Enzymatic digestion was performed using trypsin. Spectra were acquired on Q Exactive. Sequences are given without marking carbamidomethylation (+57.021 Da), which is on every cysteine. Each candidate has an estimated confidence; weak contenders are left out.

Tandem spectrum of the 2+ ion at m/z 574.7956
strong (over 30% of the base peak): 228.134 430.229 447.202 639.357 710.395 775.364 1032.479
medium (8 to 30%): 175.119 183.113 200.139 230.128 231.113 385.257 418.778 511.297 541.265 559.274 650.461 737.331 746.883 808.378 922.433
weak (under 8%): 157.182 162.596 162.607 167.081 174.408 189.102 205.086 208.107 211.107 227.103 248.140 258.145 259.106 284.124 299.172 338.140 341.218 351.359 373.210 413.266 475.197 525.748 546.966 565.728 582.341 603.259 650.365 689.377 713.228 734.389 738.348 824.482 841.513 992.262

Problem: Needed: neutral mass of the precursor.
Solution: Neutral mass = 2 × (m/z − 1.00728) = 1147.577 Da.

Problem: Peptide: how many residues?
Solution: 11 residues long.

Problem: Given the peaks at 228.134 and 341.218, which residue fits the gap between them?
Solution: Delta = 113.084; match: leucine or isoleucine (L/I) (residue mass 113.084).

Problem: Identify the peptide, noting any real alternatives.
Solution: LNIAGAGS(ph)PLR, very high

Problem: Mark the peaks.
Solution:
m/z 175.119: y1
m/z 200.139: a2
m/z 211.107: b2-NH3
m/z 228.134: b2
m/z 299.172: int. NIA
m/z 341.218: b3
m/z 385.257: y3
m/z 511.297: y5-H3PO4
m/z 582.341: y6-H3PO4
m/z 639.357: y7-H3PO4
m/z 710.395: y8-H3PO4
m/z 737.331: y7
m/z 808.378: y8

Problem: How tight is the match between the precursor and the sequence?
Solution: The calculated m/z equals 574.7948; accordingly, the error equals +1.4 ppm.

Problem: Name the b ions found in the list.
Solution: b2 and b3.